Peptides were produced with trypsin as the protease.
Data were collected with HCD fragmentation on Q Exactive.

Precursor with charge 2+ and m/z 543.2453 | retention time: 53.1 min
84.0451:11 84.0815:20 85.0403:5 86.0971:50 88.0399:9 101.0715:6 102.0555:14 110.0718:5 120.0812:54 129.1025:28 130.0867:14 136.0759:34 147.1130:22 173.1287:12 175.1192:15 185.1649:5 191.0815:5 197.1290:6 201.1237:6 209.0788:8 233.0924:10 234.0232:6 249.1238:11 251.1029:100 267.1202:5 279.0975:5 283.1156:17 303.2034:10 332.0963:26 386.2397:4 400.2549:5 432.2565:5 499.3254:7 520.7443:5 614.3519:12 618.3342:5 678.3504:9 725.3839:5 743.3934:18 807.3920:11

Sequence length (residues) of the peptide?
A total of 9 residues.

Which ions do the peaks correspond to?
y1 +K = 147.1130 | y3 +GV = 303.2034 | y6 +DLM(ox) = 678.3504 | y7 +E = 807.3920 | b2 +DY = 279.0975 | y1-H2O = 129.1025 | y1-NH3 = 130.0867 | y4-CH4SO = 386.2397 | y5-CH4SO = 499.3254 | y6-CH4SO = 614.3519 | y7-CH4SO = 743.3934 | a1 = 88.0399 | a2 = 251.1029 | E-H2O immonium = 84.0451 | K-NH3 immonium = 84.0815 | L/I immonium = 86.0971 | E immonium = 102.0555 | Y immonium = 136.0759

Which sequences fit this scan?
1) DYEDLM(ox)GVK	98%